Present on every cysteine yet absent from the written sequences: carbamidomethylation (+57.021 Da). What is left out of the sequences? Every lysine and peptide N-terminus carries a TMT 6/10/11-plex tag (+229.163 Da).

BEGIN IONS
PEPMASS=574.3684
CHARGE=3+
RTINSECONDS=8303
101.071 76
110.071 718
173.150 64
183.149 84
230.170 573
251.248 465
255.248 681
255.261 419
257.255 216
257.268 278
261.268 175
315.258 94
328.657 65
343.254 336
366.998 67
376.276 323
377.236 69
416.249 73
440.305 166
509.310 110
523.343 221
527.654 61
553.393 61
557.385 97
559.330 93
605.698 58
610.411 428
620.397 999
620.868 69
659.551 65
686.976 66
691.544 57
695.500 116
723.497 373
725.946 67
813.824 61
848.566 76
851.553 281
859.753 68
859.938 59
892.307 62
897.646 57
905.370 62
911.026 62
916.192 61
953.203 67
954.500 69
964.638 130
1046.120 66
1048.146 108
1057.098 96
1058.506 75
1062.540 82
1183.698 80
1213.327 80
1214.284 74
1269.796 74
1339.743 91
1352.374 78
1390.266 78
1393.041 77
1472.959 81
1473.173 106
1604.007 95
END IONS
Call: LPLGLQLHPFK [0.99]
PTMs: only the fixed ones
Monoisotopic mass: 1720.0805 Da
Precursor error: +1.6 ppm
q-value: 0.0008
Observed mass: 1720.083 Da
Order not fixed by the main ion series: none
Peak annotations: 376.276 [y1], 523.343 [y2], 620.397 [y3], 343.254 [b1], 440.305 [b2], 553.393 [b3], 610.411 [b4], 723.497 [b5], 851.553 [b6], 964.638 [b7], 315.258 [a1], 695.500 [a5], 509.310 [int. PLGLQ], 101.071 [Q immonium], 110.071 [H immonium], 230.170 [intact tag]

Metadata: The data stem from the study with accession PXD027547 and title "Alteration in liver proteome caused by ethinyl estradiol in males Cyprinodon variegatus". Species of origin: Cyprinodon variegatus. Conditions of this sample: run type: fraction series; material: liver; sex: male; TMT mix: 5 ethinyl estradiol 100 ng/L pools and 5 solvent control (DMSO) pools; time: 7 days exposure. Digestion enzyme: trypsin. MS used: LTQ Orbitrap Elite.